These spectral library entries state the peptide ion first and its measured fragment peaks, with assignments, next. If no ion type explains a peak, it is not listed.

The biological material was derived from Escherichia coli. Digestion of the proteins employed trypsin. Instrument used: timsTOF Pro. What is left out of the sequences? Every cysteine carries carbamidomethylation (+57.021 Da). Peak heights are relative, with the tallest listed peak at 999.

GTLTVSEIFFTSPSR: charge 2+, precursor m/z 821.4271
373.21	149	b4
446.23	999	y4
472.28	130	b5
541.30	175	b6-18
547.28	483	y5
670.34	244	b7-18
694.35	748	y6
783.43	186	b8-18
841.41	538	y7
954.50	695	y8
1083.54	276	y9
1269.65	212	y11
Certainty: 99%